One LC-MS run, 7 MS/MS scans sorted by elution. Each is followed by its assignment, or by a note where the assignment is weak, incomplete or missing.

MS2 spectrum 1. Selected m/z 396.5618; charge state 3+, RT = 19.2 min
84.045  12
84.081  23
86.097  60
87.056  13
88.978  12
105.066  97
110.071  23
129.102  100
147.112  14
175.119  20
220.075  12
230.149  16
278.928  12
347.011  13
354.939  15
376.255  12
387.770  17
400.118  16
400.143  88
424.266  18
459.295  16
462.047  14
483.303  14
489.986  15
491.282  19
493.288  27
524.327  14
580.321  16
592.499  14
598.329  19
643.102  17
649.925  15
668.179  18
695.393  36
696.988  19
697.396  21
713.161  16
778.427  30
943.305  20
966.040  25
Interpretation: [+57.0215]-RPLSSVDTKK, 0.60; anything else, 0.40
Explained peaks: y1 147.112 | y3 376.255 | y4 491.282 | b3 424.266 | b5 598.329 | b6 697.396 | y1-H2O 129.102 | b4-H2O 493.288 | b5-H2O 580.321 | immonium K-NH3 84.081 | immonium L/I 86.097

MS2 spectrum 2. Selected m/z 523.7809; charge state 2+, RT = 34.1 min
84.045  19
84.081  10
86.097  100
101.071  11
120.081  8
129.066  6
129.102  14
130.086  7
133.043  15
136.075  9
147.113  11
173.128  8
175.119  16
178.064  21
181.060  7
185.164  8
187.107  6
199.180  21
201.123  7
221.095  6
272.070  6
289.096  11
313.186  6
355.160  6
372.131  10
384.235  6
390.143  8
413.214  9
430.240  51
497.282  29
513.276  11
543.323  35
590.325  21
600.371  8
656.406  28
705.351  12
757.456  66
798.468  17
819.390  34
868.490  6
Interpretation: C[+57.0215]QTILPGTR via the M+1 peak, 0.90
Explained peaks: y1 175.119 | y4 430.240 | y5 543.323 | y6 656.406 | y7 757.456 | b2 289.096 | b3 390.143 | y4-NH3 413.214 | y8-NH3 868.490 | b2-NH3 272.070 | b3-H2O 372.131 | a1 133.043 | immonium Q-NH3 84.045 | immonium L/I 86.097 | immonium Q 101.071

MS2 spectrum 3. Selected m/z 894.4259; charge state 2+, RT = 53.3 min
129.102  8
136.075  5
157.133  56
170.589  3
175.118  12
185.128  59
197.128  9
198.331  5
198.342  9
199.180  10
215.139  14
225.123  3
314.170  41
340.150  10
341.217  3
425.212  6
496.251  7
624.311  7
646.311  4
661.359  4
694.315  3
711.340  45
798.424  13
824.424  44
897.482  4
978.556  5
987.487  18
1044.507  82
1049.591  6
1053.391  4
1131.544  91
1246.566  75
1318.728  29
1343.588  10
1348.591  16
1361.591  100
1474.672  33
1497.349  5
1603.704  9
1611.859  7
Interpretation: AIEIDN[+0.9840]SGYISQASYR, 0.99
Explained peaks: y1 175.118 | y3 425.212 | y4 496.251 | y5 624.311 | y6 711.340 | y7 824.424 | y8 987.487 | y9 1044.507 | y10 1131.544 | y11 1246.566 | y12 1361.591 | y13 1474.672 | b2 185.128 | b3 314.170 | y6-NH3 694.315 | y12-H2O 1343.588 | a2 157.133 | immonium Y 136.075

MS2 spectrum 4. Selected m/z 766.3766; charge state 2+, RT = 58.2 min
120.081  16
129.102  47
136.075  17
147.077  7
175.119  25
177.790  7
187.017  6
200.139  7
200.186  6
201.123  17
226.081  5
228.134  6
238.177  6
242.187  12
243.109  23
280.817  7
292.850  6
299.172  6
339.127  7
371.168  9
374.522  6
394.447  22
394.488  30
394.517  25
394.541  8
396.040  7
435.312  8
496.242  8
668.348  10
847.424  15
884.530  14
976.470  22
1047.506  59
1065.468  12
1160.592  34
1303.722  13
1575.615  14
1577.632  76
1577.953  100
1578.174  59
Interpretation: NQQLAEVMQQWR via the M+1 peak, 0.99
Explained peaks: y1 175.119 | y6 847.424 | y7 976.470 | y8 1047.506 | y9 1160.592 | b2 243.109 | b3 371.168 | b2-NH3 226.081

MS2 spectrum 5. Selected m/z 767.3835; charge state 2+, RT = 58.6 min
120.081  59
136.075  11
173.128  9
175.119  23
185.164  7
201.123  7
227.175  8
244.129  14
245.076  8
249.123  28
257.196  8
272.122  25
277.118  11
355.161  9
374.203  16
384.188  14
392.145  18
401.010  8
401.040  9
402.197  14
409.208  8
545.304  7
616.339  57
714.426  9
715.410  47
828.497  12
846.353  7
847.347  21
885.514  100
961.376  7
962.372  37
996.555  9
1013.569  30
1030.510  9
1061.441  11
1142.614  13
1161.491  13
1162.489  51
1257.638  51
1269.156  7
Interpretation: FEDEQGLVAQLQ[+0.9840]R, 0.55; FEDEQGLVAQ[+0.9840]LQR, 0.35
These differ only in where the modification sits.
Explained peaks (top candidate): y1 175.119 | y4 545.304 | y5 616.339 | y6 715.410 | y7 828.497 | y8 885.514 | y9 1013.569 | y10 1142.614 | y11 1257.638 | b2 277.118 | b3 392.145 | y9-NH3 996.555 | a2 249.123 | internal ED 245.076 | immonium F 120.081

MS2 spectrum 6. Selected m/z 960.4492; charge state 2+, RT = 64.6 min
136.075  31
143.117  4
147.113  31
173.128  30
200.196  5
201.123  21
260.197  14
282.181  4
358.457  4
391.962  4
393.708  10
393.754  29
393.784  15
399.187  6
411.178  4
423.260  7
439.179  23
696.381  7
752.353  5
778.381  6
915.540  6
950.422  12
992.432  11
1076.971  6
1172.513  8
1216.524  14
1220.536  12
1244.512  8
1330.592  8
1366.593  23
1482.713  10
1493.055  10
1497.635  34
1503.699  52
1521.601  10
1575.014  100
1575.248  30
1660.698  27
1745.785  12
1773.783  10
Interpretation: SLTDPSVLDTGEEMYIK and a sodium ion in place of a proton (+21.982 Da), position not fixed by the fragments, 0.90
Explained peaks: y1 147.113 | y2 260.197 | y3 423.260 | y8 992.432 | y10 1220.536 | y13 1503.699 | y13^2 752.353 | b2 201.123 | b13 1366.593 | b14 1497.635 | b15 1660.698 | b16 1773.783 | b4-H2O 399.187 | a2 173.128 | a16 1745.785 | immonium Y 136.075

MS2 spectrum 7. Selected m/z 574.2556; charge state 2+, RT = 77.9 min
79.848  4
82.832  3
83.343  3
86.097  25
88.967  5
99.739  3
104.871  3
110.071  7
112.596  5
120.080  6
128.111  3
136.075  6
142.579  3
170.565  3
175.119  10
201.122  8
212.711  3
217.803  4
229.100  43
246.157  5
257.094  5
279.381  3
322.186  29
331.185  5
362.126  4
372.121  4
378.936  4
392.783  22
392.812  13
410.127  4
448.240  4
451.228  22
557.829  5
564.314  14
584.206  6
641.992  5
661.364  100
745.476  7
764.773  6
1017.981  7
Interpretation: C[+39.9949]IDDPLEFR, 0.75; anything else, 0.25
Explained peaks: y1 175.119 | y2 322.186 | y3 451.228 | y4 564.314 | y5 661.364 | y5^2 331.185 | b2 257.094 | b3 372.121 | a2 229.100 | immonium L/I 86.097 | immonium F 120.080

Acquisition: Organism(s): Schistosoma mansoni. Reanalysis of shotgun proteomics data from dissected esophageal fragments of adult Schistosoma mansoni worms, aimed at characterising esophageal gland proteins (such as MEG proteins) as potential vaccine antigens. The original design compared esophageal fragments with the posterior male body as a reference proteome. Sample details: material: esophageal fragment of adult worm; time: adult, 45 days after mouse infection. The proteins were cleaved with trypsin. Recorded on Q Exactive HF.